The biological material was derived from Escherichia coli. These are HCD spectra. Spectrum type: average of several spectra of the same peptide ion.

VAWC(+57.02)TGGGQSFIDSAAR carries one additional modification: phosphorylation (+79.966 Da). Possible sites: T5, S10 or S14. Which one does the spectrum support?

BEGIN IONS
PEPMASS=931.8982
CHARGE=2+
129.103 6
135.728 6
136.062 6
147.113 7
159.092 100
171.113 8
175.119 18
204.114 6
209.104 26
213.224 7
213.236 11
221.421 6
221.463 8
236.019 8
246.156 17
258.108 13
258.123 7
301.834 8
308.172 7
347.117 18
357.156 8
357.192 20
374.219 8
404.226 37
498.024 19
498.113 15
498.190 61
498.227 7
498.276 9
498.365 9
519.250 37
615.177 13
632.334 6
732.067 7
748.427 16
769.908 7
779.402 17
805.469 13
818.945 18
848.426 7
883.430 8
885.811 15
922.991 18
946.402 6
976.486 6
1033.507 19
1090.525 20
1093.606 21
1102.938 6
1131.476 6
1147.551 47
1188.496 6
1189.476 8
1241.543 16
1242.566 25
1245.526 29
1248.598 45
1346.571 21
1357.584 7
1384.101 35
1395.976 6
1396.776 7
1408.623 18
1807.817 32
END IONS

Compatible with y4 at 404.226, y5 at 519.250 and y7 at 779.402: S10. Not compatible: S14. The assignment to S10 agrees with y8 at 946.402, y10 at 1131.476 and y12 at 1245.526, while the assignment to T5 does not. Site: S10. Peptide: VAWC(+57.02)TGGGQS(+79.97)FIDSAAR.

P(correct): 0.99
Labelled peaks:
159.092 → imm(W)
171.113 → b2
175.119 → y1
246.156 → y2
258.123 → AW internal
347.117 → WC(+57.02) internal
357.192 → b3
404.226 → y4
519.250 → y5
632.334 → y6
779.402 → y7
848.426 → y8-H3PO4
946.402 → y8
976.486 → y9-H3PO4
1033.507 → y10-H3PO4
1090.525 → y11-H3PO4
1131.476 → y10
1147.551 → y12-H3PO4
1188.496 → y11
1245.526 → y12
1248.598 → y13-H3PO4
1346.571 → y13
1408.623 → y14-H3PO4